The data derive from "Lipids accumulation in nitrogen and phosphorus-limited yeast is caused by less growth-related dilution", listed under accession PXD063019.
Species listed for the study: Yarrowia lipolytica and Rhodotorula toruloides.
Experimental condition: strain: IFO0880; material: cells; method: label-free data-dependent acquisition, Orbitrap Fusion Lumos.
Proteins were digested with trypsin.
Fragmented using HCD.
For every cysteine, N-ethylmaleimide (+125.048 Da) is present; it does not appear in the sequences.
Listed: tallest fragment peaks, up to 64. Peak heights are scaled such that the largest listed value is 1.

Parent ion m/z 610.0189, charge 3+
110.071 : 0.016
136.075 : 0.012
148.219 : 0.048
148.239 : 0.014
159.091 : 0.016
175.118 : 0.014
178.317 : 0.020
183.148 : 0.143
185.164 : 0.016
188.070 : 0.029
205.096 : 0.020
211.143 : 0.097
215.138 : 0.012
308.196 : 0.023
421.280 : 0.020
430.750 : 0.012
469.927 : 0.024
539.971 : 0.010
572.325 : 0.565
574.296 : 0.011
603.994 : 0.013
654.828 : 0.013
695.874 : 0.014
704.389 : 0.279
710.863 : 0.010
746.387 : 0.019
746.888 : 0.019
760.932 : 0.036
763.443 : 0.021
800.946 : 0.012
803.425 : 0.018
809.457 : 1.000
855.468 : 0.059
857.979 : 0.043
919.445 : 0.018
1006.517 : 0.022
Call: LPPLPAIRDPALAEQAR
Chance of being right: 90%
Competing matches: n/a
PTMs: none | Monoisotopic mass: 1827.0367 Da | Precursor mass error: -1.0 ppm | Share of listed intensity explained: 86% | Cleavages seen: 7 of 16 | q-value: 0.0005 | Residues whose order the peaks leave open: P5-D9, P10-L12, A13-A16
Interpreted peaks: 175.118: y1, 183.148: a2, 211.143: b2, 308.196: b3, 421.280: b4, 539.971: y15+++, 572.325: y16+++, 574.296: y5, 695.874: y13-NH3++, 704.389: y13++, 760.932: y14++, 800.946: y15-NH3++, 809.457: y15++, 855.468: y8, 857.979: y16++